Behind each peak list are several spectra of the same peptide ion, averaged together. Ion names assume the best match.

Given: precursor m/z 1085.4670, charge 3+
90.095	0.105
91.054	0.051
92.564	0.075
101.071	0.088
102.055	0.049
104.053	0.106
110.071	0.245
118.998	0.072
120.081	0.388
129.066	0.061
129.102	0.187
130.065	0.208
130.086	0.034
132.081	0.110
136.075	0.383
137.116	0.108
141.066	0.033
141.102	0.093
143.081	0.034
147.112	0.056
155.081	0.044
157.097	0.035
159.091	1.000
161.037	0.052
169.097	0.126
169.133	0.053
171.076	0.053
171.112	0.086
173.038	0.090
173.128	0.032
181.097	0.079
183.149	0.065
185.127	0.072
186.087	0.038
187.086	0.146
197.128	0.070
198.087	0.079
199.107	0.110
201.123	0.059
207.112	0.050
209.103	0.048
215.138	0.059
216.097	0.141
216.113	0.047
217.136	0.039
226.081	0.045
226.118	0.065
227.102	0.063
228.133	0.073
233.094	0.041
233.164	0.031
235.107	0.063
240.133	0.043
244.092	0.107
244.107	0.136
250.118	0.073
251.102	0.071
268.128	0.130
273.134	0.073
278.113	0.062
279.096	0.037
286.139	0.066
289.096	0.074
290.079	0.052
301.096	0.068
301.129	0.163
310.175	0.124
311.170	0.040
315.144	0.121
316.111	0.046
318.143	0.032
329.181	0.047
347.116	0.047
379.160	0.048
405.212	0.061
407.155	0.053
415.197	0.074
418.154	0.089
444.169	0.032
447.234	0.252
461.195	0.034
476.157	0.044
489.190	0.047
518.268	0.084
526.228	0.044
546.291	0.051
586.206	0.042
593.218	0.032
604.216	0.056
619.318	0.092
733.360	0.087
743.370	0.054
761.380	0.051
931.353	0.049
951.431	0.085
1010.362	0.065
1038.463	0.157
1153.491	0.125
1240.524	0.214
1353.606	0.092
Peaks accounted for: 159.09 -> immonium W; 120.08 -> immonium F; 136.08 -> immonium Y; 447.23 -> y3; 110.07 -> immonium H; 1240.52 -> y11; 129.10 -> y1-H2O; 301.13 -> internal HY; 1038.46 -> y9; 216.10 -> internal NT; 244.11 -> internal GW; 268.13 -> internal PTS-H2O; 1153.49 -> y10; 310.18 -> y2; 315.14 -> b3; 199.11 -> internal PT; 244.09 -> internal NE; 104.05 -> immonium M; 1353.61 -> y12; 619.32 -> y5; 418.15 -> b4; 101.07 -> a2; 733.36 -> y6; 171.11 -> internal PT-CO; 951.43 -> y8; 518.27 -> y4; 198.09 -> internal NT-H2O; 181.10 -> internal PT-H2O; 273.13 -> internal HY-CO; 228.13 -> internal LN; 250.12 -> internal YN-CO; 251.10 -> internal DY-CO; 286.14 -> internal PTS; 1010.36 -> b9; 235.11 -> internal SF; 227.10 -> internal EP; 278.11 -> internal YN; 129.07 -> b2; 201.12 -> internal LS; 604.22 -> b6; 147.11 -> y1; 407.16 -> internal YNE; 290.08 -> internal CAD; 546.29 -> internal PTSFL; 207.11 -> internal SF-CO; 102.06 -> immonium E; 209.10 -> internal AH; 347.12 -> internal GWC; 216.11 -> internal GW-CO; 329.18 -> internal LNT; 489.19 -> b5; 226.08 -> internal NE-H2O; 476.16 -> internal WCAD; 586.21 -> b6-H2O; 233.09 -> internal TM; 311.17 -> internal LNT-H2O; 279.10 -> internal DY; 130.09 -> y1-NH3; 461.20 -> a5; 173.13 -> internal LS-CO
Best hit: AGWCADYNEPTSFLNTMLSN[Deamidated]SSMNTAHYK
Chance of being right: 99%
Molecular formula: C140H204N36O48S3
Calculated monoisotopic mass: 3253.3791 Da
Share of listed intensity explained: 72%
Bond coverage: 17 of 28
Protein: Periplasmic oligopeptide-binding protein OppA (oppA, P23843)
Order not fixed by the main ion series: A1-G2, Y7-E9, P10-M17, S22-M23

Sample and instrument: organism=Escherichia coli. Method used for fragmentation: HCD.